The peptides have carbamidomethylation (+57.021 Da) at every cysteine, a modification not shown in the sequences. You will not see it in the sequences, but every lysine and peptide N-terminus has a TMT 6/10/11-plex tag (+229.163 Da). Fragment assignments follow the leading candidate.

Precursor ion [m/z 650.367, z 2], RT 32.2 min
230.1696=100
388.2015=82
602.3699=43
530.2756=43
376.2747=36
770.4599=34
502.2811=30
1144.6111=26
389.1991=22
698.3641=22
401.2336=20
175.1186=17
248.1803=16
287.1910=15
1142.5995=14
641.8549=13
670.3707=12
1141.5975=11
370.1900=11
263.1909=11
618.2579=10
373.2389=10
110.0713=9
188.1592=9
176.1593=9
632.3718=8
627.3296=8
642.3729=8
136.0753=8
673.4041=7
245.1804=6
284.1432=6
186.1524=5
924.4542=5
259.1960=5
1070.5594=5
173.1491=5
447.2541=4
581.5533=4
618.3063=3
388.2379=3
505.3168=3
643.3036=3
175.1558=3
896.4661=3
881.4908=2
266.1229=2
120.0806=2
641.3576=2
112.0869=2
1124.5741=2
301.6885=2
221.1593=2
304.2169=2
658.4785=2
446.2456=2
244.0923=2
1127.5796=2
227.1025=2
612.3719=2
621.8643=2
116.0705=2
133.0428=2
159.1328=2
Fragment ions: 376.2747: y1 +K | 505.3168: y2 +E | 602.3699: y3 +P | 673.4041: y4 +A | 770.4599: y5 +P | 287.1910: b1 +G | 401.2336: b2 +N | 530.2756: b3 +E | 627.3296: b4 +P | 698.3641: b5 +A | 924.4542: b7 +PE | 881.4908: y6-18 | 259.1960: a1 | 373.2389: a2 | 502.2811: a3 | 670.3707: a5 | 896.4661: a7 | 641.3576: p-18^2+ | 641.8549: p-17^2+ | 230.1696: cleaved tag
Call: GNEPAPEK (high, 99%)
Formula: C51[13C]8H96N12[15N]2O18
Theoretical neutral mass: 1298.7236 Da
Backbone bonds with an ion: 7 of 7
Source protein: Stromal membrane-associated protein 2 (Smap2, Q7TN29)
Residues: 144-151
Species: Mus musculus
Stretches of unproven order: none

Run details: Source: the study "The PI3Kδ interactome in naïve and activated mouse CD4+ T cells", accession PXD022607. Sample from Mus musculus. Sample conditions: material: CD4+ T cell blasts; extract: streptavidin affinity purification; mixed: p110δ-AviTag vs control pull-down, unstimulated vs TCR-stimulated. Proteins were proteolysed with trypsin. Recorded with HCD fragmentation (instrument: Q Exactive Plus).